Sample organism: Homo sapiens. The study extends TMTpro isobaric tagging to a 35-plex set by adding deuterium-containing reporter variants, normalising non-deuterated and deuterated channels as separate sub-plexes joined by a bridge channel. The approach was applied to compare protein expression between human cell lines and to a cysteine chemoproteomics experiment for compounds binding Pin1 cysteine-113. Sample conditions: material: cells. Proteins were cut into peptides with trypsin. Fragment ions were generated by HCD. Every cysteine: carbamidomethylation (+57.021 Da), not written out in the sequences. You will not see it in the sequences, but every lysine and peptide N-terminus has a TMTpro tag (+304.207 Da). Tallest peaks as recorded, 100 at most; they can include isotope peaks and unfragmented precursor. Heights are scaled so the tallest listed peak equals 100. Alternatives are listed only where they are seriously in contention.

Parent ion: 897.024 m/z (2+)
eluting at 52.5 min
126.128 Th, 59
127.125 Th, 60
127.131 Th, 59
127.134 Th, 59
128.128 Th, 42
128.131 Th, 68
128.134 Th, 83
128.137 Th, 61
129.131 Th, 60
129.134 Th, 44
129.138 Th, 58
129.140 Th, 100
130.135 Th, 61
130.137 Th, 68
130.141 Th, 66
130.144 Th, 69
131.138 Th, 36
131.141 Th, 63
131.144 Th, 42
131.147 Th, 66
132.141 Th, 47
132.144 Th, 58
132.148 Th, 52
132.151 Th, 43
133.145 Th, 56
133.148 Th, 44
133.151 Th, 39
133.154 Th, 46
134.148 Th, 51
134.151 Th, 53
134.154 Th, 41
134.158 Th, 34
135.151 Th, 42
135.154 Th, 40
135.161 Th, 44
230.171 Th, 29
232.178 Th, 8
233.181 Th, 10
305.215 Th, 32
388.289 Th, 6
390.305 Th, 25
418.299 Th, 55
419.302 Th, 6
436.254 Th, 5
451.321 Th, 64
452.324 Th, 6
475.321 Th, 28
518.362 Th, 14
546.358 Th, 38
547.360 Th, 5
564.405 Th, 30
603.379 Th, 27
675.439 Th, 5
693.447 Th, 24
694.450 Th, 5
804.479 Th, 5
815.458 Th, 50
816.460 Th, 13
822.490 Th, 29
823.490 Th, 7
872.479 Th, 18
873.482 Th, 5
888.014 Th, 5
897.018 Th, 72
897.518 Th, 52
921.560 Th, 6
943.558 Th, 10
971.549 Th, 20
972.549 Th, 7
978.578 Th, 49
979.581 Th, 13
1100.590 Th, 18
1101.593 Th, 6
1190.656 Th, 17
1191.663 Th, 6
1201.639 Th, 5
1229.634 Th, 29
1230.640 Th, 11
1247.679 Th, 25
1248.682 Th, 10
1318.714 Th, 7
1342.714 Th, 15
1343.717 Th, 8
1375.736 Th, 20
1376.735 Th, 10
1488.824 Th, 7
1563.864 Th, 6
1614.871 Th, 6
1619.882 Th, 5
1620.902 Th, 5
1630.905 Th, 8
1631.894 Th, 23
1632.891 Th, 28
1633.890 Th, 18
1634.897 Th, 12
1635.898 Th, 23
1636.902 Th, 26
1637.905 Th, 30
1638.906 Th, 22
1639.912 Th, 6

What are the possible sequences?
LGAGPDGVEEIK (90%)

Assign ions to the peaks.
[(451.321, "y1+"), (564.405, "y2+"), (693.447, "y3+"), (822.490, "y4+"), (921.560, "y5+"), (978.578, "y6+"), (1190.656, "y8+"), (1247.679, "y9+"), (1318.714, "y10+"), (1375.736, "y11+"), (418.299, "b1+"), (475.321, "b2+"), (546.358, "b3+"), (603.379, "b4+"), (815.458, "b6+"), (872.479, "b7+"), (971.549, "b8+"), (1100.590, "b9+"), (1229.634, "b10+"), (1342.714, "b11+"), (675.439, "y3-H2O+"), (804.479, "y4-H2O+"), (390.305, "a1+"), (518.362, "a3+"), (943.558, "a8+"), (1201.639, "a10+"), (888.014, "parent-H2O++"), (897.018, "parent++"), (305.215, "tag ion"), (126.128, "reporter ion"), (127.125, "reporter ion"), (127.131, "reporter ion"), (127.134, "reporter ion"), (128.128, "reporter ion"), (128.131, "reporter ion"), (128.134, "reporter ion"), (128.137, "reporter ion"), (129.131, "reporter ion"), (129.134, "reporter ion"), (129.138, "reporter ion"), (129.140, "reporter ion"), (130.135, "reporter ion"), (130.137, "reporter ion"), (130.141, "reporter ion"), (130.144, "reporter ion"), (131.138, "reporter ion"), (131.141, "reporter ion"), (131.144, "reporter ion"), (131.147, "reporter ion"), (132.141, "reporter ion"), (132.144, "reporter ion"), (132.148, "reporter ion"), (132.151, "reporter ion"), (133.145, "reporter ion"), (133.148, "reporter ion"), (133.151, "reporter ion"), (133.154, "reporter ion"), (134.148, "reporter ion"), (134.151, "reporter ion"), (134.154, "reporter ion"), (134.158, "reporter ion"), (135.151, "reporter ion"), (135.154, "reporter ion"), (135.161, "reporter ion"), (419.302, "b1+ M+1"), (452.324, "y1+ M+1"), (547.360, "b3+ M+1"), (694.450, "y3+ M+1"), (816.460, "b6+ M+1"), (823.490, "y4+ M+1"), (873.482, "b7+ M+1"), (897.518, "parent++ M+1"), (972.549, "b8+ M+1"), (979.581, "y6+ M+1"), (1101.593, "b9+ M+1"), (1191.663, "y8+ M+1"), (1230.640, "b10+ M+1"), (1248.682, "y9+ M+1"), (1343.717, "b11+ M+1"), (1376.735, "y11+ M+1")]

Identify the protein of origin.
Ribosomal protein S6 kinase alpha-3 (RPS6KA3, P51812), residues 311 to 322.